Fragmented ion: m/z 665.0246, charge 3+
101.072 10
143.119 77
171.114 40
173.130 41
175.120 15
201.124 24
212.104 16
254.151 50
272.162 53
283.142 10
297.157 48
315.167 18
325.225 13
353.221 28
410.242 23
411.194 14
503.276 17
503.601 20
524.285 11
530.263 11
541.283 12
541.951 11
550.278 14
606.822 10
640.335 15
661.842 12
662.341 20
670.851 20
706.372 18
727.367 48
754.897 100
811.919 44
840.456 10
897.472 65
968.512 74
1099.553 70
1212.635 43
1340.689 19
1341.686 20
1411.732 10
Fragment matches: Imm-Q (101.07) | a2 (143.12) | b2 (171.11) | internal TV-CO (173.13) | y1 (175.12) | internal TV (201.12) | internal NP (212.10) | b3-H2O (254.15) | b3 (272.16) | internal NPA (283.14) | internal PAQ (297.16) | internal TVN (315.17) | b4-H2O (353.22) | internal PAQL (410.24) | y4 (503.28) | internal PAQLM (541.28) | y10²⁺ (550.28) | y11²⁺ (606.82) | y5 (640.34) | y12-H2O²⁺ (661.84) | y12-NH3²⁺ (662.34) | y12²⁺ (670.85) | y13²⁺ (706.37) | y6 (727.37) | y14²⁺ (754.90) | y15²⁺ (811.92) | y7 (840.46) | y8 (897.47) | y9 (968.51) | y10 (1099.55) | y11 (1212.64) | y12 (1340.69) | y12+i (1341.69) | y13 (1411.73)
Assignment: GITVNPAQLMAGISHAAWR (0.99)
Mods: none | Precursor error: +7.8 ppm | Bonds covered: 15 of 18 | Source protein: Glucose-6-phosphate isomerase (pgi, A0A8S0XBH7) | Measured neutral mass: 1992.052 Da

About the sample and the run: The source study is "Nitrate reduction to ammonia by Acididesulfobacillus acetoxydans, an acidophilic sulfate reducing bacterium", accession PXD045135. Sample source (organism): Acididesulfobacillus acetoxydans. Conditions of this sample: strain: DSM 29876; material: cells; medium: anoxic basal medium with glycerol and yeast extract; time: mid-exponential phase; treatment: sulfate as electron acceptor (20 mM sulfate). The peptides come from proteins digested with trypsin. Acquisition: HCD on Orbitrap Exploris 480.